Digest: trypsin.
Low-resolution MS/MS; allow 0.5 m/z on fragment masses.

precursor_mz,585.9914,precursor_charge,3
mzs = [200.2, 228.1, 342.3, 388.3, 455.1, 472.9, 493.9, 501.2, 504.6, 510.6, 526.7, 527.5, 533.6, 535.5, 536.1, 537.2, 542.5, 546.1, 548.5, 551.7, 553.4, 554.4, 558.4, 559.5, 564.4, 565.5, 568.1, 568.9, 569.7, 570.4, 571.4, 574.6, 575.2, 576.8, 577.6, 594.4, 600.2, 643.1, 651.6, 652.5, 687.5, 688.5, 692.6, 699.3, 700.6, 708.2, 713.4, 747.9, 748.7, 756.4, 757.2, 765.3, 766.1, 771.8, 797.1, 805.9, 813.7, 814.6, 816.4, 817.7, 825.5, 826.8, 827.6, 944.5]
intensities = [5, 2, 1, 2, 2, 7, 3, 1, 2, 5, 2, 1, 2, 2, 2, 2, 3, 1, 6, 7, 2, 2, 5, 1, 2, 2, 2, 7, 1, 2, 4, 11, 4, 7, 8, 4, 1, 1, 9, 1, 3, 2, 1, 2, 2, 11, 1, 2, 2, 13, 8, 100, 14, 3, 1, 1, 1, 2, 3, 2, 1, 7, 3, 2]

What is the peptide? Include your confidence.
NINLDNKKEEGIAGIK (near certain)

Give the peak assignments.
558.4 -> y6 | 687.5 -> y7 | 816.4 -> y8 | 944.5 -> y9 | 472.9 -> y9++ | 651.6 -> y12++ | 708.2 -> y13++ | 765.3 -> y14++ | 228.1 -> b2 | 200.2 -> a2 | 756.4 -> y14-NH3++ or y14-H2O++ | 559.5 -> y6 isotope